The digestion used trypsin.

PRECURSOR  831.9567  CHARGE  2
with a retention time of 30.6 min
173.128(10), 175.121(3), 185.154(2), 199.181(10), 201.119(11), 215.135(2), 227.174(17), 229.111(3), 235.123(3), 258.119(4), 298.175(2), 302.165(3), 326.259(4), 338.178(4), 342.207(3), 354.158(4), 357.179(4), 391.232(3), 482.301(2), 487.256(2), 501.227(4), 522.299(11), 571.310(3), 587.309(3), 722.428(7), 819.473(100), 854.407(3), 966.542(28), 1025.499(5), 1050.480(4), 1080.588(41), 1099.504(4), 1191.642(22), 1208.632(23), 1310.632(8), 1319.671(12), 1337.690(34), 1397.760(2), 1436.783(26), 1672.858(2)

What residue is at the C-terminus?
That is arginine (R).

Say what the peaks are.
y1 (175.121), y2 (338.178), y4 (522.299), y6 (722.428), y7 (819.473), y8 (966.542), y9 (1080.588), y10 (1208.632), y11 (1337.690), b2 (227.174), y11-H2O (1319.671), a2 (199.181), int PSI (298.175), int VEQ (357.179), int PSIAI (482.301)

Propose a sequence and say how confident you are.
ILVEQNFPSIAIYR
Confidence: 0.99

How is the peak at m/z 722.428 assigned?
Ion y6 is the peak at m/z 722.428: the last 6 residues (SIAIYR), charge 1+.

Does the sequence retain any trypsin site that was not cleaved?
Zero missed sites.